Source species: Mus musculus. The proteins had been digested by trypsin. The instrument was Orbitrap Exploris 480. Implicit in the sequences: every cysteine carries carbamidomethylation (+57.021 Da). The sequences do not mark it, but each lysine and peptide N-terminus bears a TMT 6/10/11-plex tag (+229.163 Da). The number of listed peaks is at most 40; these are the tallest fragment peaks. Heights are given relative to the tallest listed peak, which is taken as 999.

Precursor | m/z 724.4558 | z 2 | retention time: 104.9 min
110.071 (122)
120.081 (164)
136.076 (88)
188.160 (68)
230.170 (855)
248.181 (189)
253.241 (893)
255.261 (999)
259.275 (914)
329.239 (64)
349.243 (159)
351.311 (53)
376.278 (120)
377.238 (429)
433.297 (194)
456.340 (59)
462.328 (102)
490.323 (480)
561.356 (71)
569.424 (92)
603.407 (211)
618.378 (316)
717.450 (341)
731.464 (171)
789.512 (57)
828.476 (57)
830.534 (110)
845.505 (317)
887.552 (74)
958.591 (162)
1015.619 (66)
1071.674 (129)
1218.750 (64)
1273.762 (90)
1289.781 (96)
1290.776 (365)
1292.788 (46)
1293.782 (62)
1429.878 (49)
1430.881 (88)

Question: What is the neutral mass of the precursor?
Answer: Result 1446.897 Da; calc: (m/z − 1.00728) × 2.

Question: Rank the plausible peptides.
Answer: FLINLGQGK
Confidence: very high, 99%

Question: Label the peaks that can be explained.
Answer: immonium F 120.08, whole tag 230.17, a1 349.24, y1 376.28, b1 377.24, y2 433.30, a2 462.33, b2 490.32, y3 561.36, b3 603.41, y4 618.38, b4 717.45, y5 731.46, y6-NH3 828.48, b5 830.53, y6 845.51, b6 887.55, y7 958.59, b7 1015.62, y8 1071.67

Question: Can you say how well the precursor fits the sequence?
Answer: By calculation the m/z is 724.4555, which means an error of +0.4 ppm.

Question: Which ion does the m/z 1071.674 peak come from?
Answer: Peak m/z 1071.674 -> y8: the last 8 residues (LINLGQGK), charge 1+.

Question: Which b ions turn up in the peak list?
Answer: b1, b2, b3, b4, b5, b6 and b7.